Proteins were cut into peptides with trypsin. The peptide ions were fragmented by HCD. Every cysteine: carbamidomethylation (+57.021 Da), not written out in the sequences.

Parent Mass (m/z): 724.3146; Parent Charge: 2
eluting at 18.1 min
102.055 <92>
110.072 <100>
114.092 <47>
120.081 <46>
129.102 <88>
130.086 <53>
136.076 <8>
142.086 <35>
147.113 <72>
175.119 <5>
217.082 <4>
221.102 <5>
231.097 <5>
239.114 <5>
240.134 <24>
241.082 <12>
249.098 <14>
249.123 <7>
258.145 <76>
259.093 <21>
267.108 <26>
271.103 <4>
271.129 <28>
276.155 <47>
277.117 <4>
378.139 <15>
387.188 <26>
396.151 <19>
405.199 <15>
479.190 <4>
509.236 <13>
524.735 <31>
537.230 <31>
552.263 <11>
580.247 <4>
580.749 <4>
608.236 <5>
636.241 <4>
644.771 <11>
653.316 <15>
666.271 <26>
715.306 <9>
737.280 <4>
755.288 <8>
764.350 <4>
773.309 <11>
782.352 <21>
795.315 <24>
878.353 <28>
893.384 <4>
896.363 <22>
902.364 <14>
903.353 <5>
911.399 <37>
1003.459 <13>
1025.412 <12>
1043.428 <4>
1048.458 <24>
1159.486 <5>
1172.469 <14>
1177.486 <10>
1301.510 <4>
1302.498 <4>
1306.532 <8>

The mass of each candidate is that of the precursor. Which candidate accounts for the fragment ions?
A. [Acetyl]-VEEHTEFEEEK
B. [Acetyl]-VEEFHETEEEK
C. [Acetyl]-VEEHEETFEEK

Option C, [Acetyl]-VEEHEETFEEK.

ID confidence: firm, 99%
Identified fragments:
m/z 110.072: immonium H
m/z 102.055: immonium E
m/z 129.102: y1-18
m/z 258.145: y2-18
m/z 147.113: y1
m/z 130.086: y1-17
m/z 114.092: a1
m/z 276.155: y2
m/z 120.081: immonium F
m/z 911.399: y7
m/z 142.086: b1
m/z 524.735: y8^2+
m/z 537.230: b4
m/z 878.353: b7-18
m/z 271.129: b2
m/z 666.271: b5
m/z 267.108: int. EH
m/z 387.188: y3-18
m/z 1048.458: y8
m/z 795.315: b6
m/z 896.363: b7
m/z 259.093: int. EE
m/z 782.352: y6
m/z 396.151: int. EEH
m/z 378.139: int. EEH-18
m/z 405.199: y3
m/z 653.316: y5
m/z 1172.469: b9
m/z 249.098: int. EH-18
m/z 509.236: a4
m/z 241.082: int. EE-18
m/z 1025.412: b8-18
m/z 644.771: y10-18^2+
m/z 552.263: y4
m/z 1177.486: y9
m/z 715.306: p-18^2+
m/z 1306.532: y10
m/z 249.123: int. TF
m/z 231.097: int. ET
m/z 239.114: int. EH-28
m/z 1159.486: y9-18
m/z 1043.428: b8
m/z 580.749: y9-17^2+
m/z 1301.510: b10
m/z 277.117: int. FE
m/z 764.350: y6-18
m/z 893.384: y7-18
m/z 580.247: y9-18^2+